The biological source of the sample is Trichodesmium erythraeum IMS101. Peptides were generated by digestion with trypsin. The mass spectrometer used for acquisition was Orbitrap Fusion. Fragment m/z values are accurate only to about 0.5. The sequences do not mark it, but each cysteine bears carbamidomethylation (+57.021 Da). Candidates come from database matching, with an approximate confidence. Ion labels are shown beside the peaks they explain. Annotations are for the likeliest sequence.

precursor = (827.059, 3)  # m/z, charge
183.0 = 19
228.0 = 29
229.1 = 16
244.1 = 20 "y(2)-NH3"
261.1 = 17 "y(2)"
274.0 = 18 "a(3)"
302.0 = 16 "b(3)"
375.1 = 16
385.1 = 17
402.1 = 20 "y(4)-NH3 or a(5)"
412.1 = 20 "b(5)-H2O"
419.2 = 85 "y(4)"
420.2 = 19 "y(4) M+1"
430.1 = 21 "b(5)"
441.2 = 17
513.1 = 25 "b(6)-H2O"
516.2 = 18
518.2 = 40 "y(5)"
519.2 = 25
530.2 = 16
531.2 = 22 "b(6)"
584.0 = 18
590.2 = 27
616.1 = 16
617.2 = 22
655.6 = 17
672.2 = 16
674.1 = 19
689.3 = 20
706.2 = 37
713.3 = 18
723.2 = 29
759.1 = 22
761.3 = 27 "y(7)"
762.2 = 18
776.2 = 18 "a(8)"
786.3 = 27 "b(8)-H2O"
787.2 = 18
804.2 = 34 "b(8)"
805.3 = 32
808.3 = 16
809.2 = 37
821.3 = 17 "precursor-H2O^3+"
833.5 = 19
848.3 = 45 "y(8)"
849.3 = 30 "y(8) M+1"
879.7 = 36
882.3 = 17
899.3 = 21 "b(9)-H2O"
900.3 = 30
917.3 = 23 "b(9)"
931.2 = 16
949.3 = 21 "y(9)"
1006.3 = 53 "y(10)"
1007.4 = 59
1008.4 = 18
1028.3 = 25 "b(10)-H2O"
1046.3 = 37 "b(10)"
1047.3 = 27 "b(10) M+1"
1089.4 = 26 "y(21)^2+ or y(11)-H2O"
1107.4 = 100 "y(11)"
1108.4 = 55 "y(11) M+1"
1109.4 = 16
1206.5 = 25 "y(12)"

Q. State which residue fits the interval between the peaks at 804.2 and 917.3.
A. Spacing 113.1 -> leucine or isoleucine (L/I), residue mass 113.1.

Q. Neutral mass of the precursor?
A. Neutral mass: 2478.155 Da; formula: (m/z − 1.00728) × 3.

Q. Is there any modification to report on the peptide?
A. Modifications to report: none.

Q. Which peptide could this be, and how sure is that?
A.
#1 DGEGATCLIEVQVTGTSNEVSANK (prob. 0.99)

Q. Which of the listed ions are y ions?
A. y2, y4, y5, y7, y8, y9, y10, y11 and y12.

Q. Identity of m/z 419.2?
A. The ion y(4) gives the peak at m/z 419.2; it corresponds to the last 4 residues (SANK), charge 1+.